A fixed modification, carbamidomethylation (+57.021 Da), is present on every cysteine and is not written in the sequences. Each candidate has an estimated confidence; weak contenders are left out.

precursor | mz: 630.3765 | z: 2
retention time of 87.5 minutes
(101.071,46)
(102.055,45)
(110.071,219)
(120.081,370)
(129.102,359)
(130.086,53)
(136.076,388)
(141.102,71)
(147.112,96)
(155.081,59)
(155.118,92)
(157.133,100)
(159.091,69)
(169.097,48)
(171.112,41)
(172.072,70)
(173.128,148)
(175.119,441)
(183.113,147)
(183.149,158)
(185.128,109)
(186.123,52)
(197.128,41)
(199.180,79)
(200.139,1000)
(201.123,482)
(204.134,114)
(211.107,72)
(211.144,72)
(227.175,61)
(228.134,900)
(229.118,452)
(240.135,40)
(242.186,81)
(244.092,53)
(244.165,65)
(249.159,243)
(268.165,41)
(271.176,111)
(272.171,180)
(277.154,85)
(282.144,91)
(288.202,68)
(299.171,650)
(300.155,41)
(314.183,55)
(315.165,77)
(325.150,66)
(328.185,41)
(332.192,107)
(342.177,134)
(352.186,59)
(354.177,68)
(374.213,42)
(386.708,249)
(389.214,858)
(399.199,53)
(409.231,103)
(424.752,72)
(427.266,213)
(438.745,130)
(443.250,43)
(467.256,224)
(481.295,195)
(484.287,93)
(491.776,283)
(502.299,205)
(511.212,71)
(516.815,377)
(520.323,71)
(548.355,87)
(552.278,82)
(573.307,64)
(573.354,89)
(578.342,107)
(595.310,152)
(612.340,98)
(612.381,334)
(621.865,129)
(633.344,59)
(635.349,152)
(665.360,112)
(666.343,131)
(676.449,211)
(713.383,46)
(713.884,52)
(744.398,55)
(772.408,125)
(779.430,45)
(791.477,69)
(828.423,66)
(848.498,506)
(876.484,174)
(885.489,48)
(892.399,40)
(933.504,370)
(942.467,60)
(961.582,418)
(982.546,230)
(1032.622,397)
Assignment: NLALGDKFLLR - 0.99
Modifications: none; Precursor mass error: -1.0 ppm; Intensity explained: 38%; Protein match: Myosin-binding protein H (MYBPH, Q13203); Location: 134-144; Species: Homo sapiens
Fragment annotation: 175.119 (y1); 288.202 (y2); 548.355 (y4); 676.449 (y5); 791.477 (y6); 848.498 (y7); 424.752 (y7²⁺); 961.582 (y8); 481.295 (y8²⁺); 1032.622 (y9); 516.815 (y9²⁺); 573.354 (y10²⁺); 228.134 (b2); 299.171 (b3); 211.107 (b2-NH3); 282.144 (b3-NH3); 200.139 (a2); 271.176 (a3); 621.865 (precursor-NH3²⁺); 120.081 (imm(F))

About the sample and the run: The sample originates from Homo sapiens. The sample: method: strong cation exchange fractionation; extract: strong cation exchange peptide fraction; fraction: SCX fraction X. Proteolytic enzyme: trypsin. The data were collected using HCD fragmentation.